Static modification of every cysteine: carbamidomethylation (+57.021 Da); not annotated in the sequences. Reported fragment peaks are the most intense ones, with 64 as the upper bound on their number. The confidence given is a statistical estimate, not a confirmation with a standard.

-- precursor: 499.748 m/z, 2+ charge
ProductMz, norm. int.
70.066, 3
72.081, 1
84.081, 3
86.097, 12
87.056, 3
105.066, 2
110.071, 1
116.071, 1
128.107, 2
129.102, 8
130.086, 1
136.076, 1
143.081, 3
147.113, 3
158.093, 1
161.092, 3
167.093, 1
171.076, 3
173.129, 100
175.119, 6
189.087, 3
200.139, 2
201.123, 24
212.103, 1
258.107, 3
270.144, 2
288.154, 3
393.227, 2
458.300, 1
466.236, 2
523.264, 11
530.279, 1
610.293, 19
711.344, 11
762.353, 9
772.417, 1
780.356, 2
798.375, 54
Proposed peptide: SISTSGGSFR
Probability correct: 0.99
Could also be: none close
Mods: none | Formula: C41H67N13O16 | Monoisotopic mass: 997.4829 Da | Intensity explained: 82% | Cleavages seen: 6 of 9 | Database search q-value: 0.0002 | Source protein: Keratin, type II cytoskeletal 5 (KRT5, P13647) | Position in protein: 75-84 | Organism: Homo sapiens | Precursor neutral mass: 997.481 Da | Termini: one end was not made by the enzyme
Annotation: imm L/I (86.097) | y(1)-NH3 (158.093) | internal-ST-CO (161.092) | internal-ST-H2O (171.076) | a(2) (173.129) | y(1) (175.119) | internal-ST (189.087) | b(2) (201.123) | b(3)-H2O (270.144) | b(3) (288.154) | y(4) (466.236) | y(5) (523.264) | y(6) (610.293) | y(7) (711.344) | y(8)-H2O (780.356) | y(8) (798.375)

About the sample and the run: Species sampled: Verticillium dahliae JR2. Mycelia grown 2 days in simulated xylem medium in light; GFP-trap pull-down; chloroform-methanol extraction; trypsin digestion with RapiGest; StageTip cleanup; LC-MS/MS on Q Exactive HF (HCD); MaxQuant/Perseus label-free analysis. The sample: strain: JR2; material: mycelium; medium: simulated xylem medium; time: 2 days; extract: GFP pull-down eluate. Proteins were digested with trypsin. Measurements were performed with Q Exactive HF as the instrument. Charge deconvolution was applied to those fragments whose charge was readable.